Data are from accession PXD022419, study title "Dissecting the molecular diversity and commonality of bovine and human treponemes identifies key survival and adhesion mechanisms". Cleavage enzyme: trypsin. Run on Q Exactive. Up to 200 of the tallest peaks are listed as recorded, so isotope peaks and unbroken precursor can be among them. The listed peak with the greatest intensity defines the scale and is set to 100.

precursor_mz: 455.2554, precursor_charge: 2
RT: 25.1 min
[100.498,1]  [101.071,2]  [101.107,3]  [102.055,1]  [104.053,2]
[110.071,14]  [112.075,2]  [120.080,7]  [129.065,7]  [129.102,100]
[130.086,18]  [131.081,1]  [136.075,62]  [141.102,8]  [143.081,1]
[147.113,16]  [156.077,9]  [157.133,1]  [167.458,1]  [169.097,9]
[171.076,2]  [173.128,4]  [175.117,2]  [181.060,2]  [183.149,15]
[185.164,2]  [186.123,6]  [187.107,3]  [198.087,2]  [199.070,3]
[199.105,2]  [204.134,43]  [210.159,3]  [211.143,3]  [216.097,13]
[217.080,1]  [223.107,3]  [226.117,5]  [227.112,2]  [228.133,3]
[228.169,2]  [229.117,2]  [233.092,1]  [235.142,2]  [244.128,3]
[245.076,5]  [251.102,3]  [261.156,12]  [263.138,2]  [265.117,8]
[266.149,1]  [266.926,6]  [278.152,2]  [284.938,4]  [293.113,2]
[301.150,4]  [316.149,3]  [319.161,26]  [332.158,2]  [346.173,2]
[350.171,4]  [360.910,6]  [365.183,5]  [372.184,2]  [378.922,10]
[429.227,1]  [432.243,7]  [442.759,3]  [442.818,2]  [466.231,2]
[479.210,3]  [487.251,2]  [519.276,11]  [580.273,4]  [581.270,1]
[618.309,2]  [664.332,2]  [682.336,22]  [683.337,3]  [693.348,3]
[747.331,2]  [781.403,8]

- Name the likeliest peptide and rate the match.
  KVYSIDGK
Probability: 0.99

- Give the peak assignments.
  101.107 (a1) | 129.102 (y1-H2O) | 130.086 (y1-NH3) | 136.075 (imm(Y)) | 147.113 (y1) | 186.123 (y2-H2O) | 187.107 (y2-NH3) | 204.134 (y2) | 210.159 (b2-H2O) | 211.143 (b2-NH3) | 223.107 (internal-YS-CO) | 228.169 (b2) | 229.117 (internal-ID) | 233.092 (internal-YS-H2O) | 235.142 (internal-VY-CO) | 251.102 (internal-YS) | 263.138 (internal-VY) | 301.150 (y3-H2O) | 316.149 (internal-SID) | 319.161 (y3) | 332.158 (internal-VYS-H2O) | 350.171 (internal-VYS) | 432.243 (y4) | 479.210 (internal-YSID) | 519.276 (y5) | 664.332 (y6-H2O) | 682.336 (y6) | 683.337 (y6 isotope) | 781.403 (y7)